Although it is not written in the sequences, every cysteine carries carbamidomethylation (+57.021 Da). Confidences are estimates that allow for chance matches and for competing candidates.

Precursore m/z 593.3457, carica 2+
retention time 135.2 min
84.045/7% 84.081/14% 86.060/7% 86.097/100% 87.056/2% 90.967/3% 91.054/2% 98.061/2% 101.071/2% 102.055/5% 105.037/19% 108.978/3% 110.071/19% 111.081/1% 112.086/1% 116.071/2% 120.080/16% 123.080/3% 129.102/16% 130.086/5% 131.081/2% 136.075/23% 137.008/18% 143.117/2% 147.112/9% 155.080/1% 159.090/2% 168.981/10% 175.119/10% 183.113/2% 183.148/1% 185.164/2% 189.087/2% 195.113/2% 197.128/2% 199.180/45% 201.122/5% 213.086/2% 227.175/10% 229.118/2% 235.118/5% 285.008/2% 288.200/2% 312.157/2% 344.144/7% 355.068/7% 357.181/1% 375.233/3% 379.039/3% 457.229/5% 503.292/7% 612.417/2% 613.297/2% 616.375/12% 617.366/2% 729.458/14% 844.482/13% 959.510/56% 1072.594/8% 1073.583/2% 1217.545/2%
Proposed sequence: IIN(deam)DLLQSLR, high, 99%
Formula: C52H92N14O17
Calculated monoisotopic mass: 1184.6765 Da
Intensity explained: 58%
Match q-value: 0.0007
Measured neutral mass: 1184.677 Da
Fragment assignments:
84.045  Imm-Q-NH3
86.097  Imm-L/I
101.071  Imm-Q
112.086  Imm-R-NH3
175.119  y1+
183.113  internal SL-H2O
199.180  a2+
201.122  internal SL
227.175  b2+
229.118  internal IN(deam)
288.200  y2+
344.144  internal IN(deam)D
375.233  y3+
457.229  b4+
503.292  y4+
616.375  y5+
729.458  y6+
844.482  y7+
959.510  y8+
1072.594  y9+

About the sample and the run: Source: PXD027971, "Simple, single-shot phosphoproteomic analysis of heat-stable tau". Organisms in this study: Macaca mulatta and Rattus norvegicus. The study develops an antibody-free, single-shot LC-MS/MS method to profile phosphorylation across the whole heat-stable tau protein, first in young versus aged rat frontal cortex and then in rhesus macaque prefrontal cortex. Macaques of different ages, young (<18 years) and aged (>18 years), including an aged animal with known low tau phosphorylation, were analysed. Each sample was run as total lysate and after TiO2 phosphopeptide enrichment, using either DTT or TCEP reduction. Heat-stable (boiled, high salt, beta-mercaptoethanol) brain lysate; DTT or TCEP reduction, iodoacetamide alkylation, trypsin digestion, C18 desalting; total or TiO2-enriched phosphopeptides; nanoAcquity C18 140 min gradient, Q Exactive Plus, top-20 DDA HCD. Peptides were produced with trypsin as the protease.